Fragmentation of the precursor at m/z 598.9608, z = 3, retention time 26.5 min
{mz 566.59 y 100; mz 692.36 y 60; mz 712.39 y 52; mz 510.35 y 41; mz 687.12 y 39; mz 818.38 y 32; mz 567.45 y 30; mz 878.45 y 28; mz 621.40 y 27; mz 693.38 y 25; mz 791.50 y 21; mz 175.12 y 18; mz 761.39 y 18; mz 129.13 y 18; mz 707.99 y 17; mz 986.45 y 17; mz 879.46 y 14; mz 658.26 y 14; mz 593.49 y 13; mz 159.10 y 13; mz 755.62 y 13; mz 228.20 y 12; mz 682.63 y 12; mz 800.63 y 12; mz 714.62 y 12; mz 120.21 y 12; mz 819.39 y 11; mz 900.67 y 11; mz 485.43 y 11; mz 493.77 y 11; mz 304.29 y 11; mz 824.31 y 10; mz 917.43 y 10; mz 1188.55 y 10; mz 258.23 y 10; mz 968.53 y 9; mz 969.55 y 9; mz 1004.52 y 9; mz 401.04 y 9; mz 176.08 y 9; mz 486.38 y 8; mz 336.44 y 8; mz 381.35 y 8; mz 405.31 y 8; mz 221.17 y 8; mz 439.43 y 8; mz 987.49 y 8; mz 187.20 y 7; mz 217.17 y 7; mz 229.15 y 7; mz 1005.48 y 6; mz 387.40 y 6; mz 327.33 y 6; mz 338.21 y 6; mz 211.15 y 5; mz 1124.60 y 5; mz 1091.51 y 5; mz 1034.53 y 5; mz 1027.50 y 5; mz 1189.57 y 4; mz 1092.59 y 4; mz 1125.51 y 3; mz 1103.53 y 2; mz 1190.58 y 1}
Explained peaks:
y1: 175.12
y2: 304.29
y3: 405.31
b11-H2O++: 493.77
y5: 621.40
b15-H2O++: 687.12
y6: 692.36
y6 isotope: 693.38
y7: 791.50
b9: 818.38
b9 isotope: 819.39
y8: 878.45
y8 isotope: 879.46
b10: 917.43
b11-H2O: 986.45
b11: 1004.52
b11 isotope: 1005.48
b12: 1103.53
ID: KGSSGNASEVSVACLTER, confident, 99%
PTMs: none
Chemical formula: C71H123N23O29S
Theoretical neutral mass: 1793.8578 Da
Protein: Cytospin-A (Specc1l, Q2KN98)
Position in protein: 383-400
Organism: Mus musculus

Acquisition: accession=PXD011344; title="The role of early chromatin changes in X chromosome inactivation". This sample is of Mus musculus origin. Conditions of this sample: strain: TX1072 female embryonic stem cell line or derived clone; material: embryonic stem cell nuclear extract; extract: anti-FLAG immunoprecipitation, on-bead digest. The digesting enzyme was trypsin. How were the spectra acquired? On Orbitrap Fusion, using HCD. Fragment tolerance: 0.5 m/z.